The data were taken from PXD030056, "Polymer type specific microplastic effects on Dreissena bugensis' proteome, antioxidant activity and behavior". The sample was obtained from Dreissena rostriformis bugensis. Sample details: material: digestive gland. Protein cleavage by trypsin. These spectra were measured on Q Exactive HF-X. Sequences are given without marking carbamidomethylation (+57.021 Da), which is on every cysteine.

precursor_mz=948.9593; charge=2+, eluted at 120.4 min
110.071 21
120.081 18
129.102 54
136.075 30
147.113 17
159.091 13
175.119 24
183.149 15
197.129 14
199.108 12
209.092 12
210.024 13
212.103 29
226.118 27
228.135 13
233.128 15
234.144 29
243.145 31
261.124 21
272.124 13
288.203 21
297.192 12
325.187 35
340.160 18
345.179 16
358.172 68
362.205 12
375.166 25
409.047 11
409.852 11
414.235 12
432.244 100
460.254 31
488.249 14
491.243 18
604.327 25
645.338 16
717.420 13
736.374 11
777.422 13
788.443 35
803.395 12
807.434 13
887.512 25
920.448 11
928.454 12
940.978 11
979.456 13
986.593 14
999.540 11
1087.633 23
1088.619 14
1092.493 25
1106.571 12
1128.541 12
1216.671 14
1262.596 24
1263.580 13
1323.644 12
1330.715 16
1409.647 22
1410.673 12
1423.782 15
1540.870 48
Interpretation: YPNIFGIGDCTNIPTSK, probability 99%
Modifications: only the fixed ones | Formula: C84H129N21O27S | Explained intensity: 36% | Cleavages seen: 9 of 16 | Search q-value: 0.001 | Protein: Sulfide:quinone oxidoreductase, mitochondrial (DPMN_095650, A0A9D4L8D2) | Residues: 315-331 | Observed mass: 1895.904 Da | Stretches of unproven order: Y1-P2, G6-I7, G8-D9, C10-I13, P14-T15
Interpreted peaks: 120.081 = F immonium, 129.102 = y1-H2O, 136.075 = Y immonium, 147.113 = y1, 228.135 = int(GIG), 233.128 = a2, 234.144 = y2, 261.124 = b2, 325.187 = int(PNI), 375.166 = b3, 414.235 = y4-H2O, 432.244 = y4, 460.254 = a4, 488.249 = b4, 920.448 = y8, 1092.493 = y10, 1262.596 = y12